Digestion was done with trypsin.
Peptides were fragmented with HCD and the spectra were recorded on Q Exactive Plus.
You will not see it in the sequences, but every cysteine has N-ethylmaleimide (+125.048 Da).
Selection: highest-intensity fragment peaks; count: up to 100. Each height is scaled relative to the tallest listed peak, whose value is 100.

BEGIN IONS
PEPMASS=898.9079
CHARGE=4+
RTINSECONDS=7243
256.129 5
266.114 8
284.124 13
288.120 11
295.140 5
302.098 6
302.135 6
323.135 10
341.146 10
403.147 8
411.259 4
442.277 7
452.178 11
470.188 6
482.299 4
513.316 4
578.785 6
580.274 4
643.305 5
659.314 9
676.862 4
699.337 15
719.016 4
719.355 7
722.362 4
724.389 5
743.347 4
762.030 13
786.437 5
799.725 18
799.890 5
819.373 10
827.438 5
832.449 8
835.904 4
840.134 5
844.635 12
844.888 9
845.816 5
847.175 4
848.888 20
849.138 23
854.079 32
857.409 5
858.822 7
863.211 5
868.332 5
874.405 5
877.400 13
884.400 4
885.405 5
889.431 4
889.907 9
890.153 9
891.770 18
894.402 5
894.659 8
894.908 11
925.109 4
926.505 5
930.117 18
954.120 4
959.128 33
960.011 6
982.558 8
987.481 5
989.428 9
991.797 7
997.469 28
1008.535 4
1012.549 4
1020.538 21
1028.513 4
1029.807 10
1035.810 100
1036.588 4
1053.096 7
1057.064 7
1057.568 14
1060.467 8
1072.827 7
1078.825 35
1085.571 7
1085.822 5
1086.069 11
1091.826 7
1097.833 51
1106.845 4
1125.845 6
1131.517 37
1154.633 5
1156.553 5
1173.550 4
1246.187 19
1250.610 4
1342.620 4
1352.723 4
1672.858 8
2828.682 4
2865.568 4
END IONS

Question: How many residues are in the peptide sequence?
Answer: Length: 31 residues.

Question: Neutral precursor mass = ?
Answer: 3591.602 Da, which is the difference m/z − 1.00728 multiplied by 4.

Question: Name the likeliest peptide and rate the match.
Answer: EATGEDDSDLYLEEREAALAEEQSNKHQMQR
Chance of being right: 0.99

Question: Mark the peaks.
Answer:
1035.810: y26+++
1097.833: y28+++
1131.517: y29+++
1078.825: y27+++
959.128: y24+++
854.079: y21+++
997.469: y25+++
849.138: y29++++ 13C
848.888: y29++++
930.117: y23+++
799.725: y20+++
891.770: y22+++
699.337: y5
284.124: b3-H2O
762.030: y19+++
894.908: precursor-NH3++++ 13C
288.120: internal TGE
341.146: b4-H2O
894.659: precursor-NH3++++
403.147: internal TGED
719.355: y18+++ 13C
302.098: internal GED
470.188: b5-H2O
578.785: y9++
302.135: b3
799.890: y13++
894.402: precursor-H2O++++
643.305: y10++
827.438: y6
1028.513: y8
743.347: y12++
719.016: y18+++